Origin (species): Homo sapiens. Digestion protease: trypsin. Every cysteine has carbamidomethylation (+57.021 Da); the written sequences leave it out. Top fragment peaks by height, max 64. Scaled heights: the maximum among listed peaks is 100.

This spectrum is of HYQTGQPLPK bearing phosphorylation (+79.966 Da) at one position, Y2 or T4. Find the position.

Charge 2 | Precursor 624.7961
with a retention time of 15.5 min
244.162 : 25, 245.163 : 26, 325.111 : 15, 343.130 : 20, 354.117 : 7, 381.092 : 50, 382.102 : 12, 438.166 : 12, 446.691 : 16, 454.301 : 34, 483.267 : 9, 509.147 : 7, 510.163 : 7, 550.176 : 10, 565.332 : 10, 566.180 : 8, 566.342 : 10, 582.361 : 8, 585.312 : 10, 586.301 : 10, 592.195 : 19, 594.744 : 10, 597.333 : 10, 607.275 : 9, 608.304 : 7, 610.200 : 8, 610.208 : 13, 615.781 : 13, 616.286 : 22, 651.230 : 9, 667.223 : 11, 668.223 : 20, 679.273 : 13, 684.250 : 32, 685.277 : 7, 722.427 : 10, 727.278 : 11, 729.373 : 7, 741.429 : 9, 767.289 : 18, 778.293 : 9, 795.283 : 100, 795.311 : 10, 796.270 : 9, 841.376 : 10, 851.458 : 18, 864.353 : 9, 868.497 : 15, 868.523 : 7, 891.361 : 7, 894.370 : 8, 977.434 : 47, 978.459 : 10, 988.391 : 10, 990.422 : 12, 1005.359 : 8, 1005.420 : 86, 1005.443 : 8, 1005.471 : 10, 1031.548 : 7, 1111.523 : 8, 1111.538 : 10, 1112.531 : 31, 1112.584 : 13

b2 at 381.092, b3 at 509.147 and y8 at 868.497 will fit Y2 but will not fit T4. With the modification at Y2, the peptide reads HY(+79.97)QTGQPLPK.

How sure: high
Labelled peaks:
244.162: y2
454.301: y4
582.361: y5
868.497: y8
1111.523: y9
381.092: b2
509.147: b3
610.200: b4
667.223: b5
795.283: b6
1005.420: b8
565.332: y5-NH3
722.427: y7-H2O
851.458: y8-NH3
592.195: b4-H2O
325.111: b5-H2O^2
438.166: b7-NH3^2
988.391: b8-NH3
767.289: a6
615.781: prec-H2O^2
616.286: prec-NH3^2